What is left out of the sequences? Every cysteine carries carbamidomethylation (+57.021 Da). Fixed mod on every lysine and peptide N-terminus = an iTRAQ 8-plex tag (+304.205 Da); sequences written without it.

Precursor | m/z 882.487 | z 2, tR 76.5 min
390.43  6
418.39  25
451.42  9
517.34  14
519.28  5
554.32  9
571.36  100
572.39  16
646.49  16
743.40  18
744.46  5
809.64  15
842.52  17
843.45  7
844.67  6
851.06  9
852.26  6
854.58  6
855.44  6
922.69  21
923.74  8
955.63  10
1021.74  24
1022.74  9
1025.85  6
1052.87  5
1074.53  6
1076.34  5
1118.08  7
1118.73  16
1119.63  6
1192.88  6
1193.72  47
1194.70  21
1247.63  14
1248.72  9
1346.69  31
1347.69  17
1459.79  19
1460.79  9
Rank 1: IVEYLVGDGPQNR
Confidence: 90%
Formula: C71[13C]7H126N21[15N]O24 | Monoisotopic mass: 1762.9521 Da | Intensity explained: 78% | Bond coverage: 7 of 12 | Precursor neutral mass: 1762.959 Da | Residues whose order the peaks leave open: G7-D8, G9-R13
Peak labels:
y5 571.36
y7 743.40
y8 842.52
y9 955.63
y10 1118.73
y11 1247.63
y12 1346.69
b1 418.39
b2 517.34
b3 646.49
b4 809.64
b5 922.69
b6 1021.74
b8 1193.72
y5-NH3 554.32
a1 390.43
y5 isotope 572.39
y7 isotope 744.46
y8 isotope 843.45
b5 isotope 923.74
b6 isotope 1022.74
y10 isotope 1119.63
b8 isotope 1194.70
y11 isotope 1248.72

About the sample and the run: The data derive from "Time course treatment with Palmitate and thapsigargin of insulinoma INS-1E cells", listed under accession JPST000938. The origin of the sample is Rattus rattus. Proteins were proteolysed with trypsin. Run on LTQ Orbitrap Velos, fragmented with CID. Expect fragment mass errors of up to 0.5 m/z.